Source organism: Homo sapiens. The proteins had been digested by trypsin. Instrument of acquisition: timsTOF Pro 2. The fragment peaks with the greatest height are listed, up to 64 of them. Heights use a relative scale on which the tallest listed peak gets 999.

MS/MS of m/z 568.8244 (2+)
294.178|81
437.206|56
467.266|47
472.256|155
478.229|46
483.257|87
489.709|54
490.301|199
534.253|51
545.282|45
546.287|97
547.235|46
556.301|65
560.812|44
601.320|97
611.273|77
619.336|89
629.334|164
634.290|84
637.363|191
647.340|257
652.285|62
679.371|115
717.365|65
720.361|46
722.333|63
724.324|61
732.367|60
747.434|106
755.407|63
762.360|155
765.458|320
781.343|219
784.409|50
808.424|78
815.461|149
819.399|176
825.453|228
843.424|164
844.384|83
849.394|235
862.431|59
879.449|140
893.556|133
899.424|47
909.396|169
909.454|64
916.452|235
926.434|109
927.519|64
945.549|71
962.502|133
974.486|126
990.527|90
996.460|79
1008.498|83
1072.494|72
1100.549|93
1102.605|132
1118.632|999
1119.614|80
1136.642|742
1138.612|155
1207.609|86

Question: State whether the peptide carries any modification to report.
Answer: Negative.

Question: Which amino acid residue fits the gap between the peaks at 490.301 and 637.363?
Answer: Taking the difference yields 147.062, in agreement with phenylalanine (F), residue mass 147.068.

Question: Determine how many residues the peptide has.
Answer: Residues: 9.

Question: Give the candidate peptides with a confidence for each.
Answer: ENKKFPVFK, 99%

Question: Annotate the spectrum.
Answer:
- y_2, 294.178
- b_4-17, 483.257
- y_4, 490.301
- b_5-18, 629.334
- y_5, 637.363
- b_5, 647.340
- y_6, 765.458
- b_7-18, 825.453
- y_7, 893.556
- b_8, 990.527

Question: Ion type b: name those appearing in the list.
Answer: b5 and b8.